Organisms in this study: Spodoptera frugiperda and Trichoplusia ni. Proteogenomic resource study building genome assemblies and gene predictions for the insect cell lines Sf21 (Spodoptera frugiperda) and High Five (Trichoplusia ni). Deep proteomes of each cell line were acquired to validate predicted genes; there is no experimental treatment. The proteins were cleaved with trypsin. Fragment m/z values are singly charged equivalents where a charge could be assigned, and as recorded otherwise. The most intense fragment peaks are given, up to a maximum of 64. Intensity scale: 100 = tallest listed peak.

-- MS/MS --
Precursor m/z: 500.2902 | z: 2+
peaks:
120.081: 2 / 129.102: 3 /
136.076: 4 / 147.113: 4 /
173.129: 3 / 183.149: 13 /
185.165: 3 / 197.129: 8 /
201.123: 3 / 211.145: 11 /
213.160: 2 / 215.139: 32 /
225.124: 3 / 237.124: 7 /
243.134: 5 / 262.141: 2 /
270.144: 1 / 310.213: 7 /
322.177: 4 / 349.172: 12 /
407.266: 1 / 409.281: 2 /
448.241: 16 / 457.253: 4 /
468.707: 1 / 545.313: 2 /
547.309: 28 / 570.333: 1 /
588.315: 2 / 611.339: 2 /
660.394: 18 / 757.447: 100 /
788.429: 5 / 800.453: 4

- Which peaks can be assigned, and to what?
  757.447 y7; 215.139 a2; 547.309 y5; 660.394 y6; 448.241 y4; 183.149 int(LP-CO); 349.172 y3; 211.145 int(LP); 310.213 int(PLV); 243.134 b2; 322.177 b3-H2O; 147.113 y1; 185.165 int(LV-CO); 129.102 y1-H2O; 225.124 b2-H2O; 611.339 int(PLVVSD); 213.160 int(LV); 409.281 int(PLVV); 262.141 y2

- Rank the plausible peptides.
  ELPLVVSDK 99%

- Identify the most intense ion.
  m/z 757.447, ion y7, the last 7 residues (PLVVSDK), charge 1+.

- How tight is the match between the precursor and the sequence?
  From the calculated m/z, 500.2897, an error of +1.0 ppm follows.

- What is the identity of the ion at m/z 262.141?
  The identity of the m/z 262.141 peak is y2: the last 2 residues (DK), charge 1+.